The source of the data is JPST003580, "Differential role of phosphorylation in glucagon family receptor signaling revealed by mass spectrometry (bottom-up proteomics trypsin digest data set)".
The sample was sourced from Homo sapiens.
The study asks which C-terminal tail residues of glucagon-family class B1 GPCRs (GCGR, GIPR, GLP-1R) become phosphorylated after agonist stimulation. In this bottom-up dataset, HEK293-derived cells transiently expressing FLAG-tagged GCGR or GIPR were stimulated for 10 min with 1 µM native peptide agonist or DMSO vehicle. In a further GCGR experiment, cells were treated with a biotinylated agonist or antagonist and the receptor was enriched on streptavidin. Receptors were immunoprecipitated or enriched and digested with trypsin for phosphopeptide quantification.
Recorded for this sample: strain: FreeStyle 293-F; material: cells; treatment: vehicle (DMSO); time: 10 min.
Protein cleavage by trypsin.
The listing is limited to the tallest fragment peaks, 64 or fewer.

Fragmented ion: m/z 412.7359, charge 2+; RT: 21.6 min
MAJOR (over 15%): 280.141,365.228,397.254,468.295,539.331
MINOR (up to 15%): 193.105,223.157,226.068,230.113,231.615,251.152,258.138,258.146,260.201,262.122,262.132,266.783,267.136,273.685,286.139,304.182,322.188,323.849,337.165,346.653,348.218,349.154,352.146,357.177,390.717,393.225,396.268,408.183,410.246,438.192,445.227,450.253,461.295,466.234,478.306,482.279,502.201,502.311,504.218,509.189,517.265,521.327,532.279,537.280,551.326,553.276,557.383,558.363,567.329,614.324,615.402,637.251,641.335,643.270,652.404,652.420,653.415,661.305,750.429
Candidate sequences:
1) [Carbamidomethyl]-DIAAHIK, 75%
2) D[Carbamidomethyl]IAAHIK, 10%
Source protein: Dynein light chain 1, cytoplasmic (DYNLL1, P63167) | Protein positions: 37-43 | Taxon: Homo sapiens
Annotated peaks (top candidate):
260.201	y2
397.254	y3
468.295	y4
539.331	y5
652.420	y6
286.139	b2
357.177	b3
258.146	a2
280.141	internal AAH
322.188	internal AHI
393.225	internal IAAH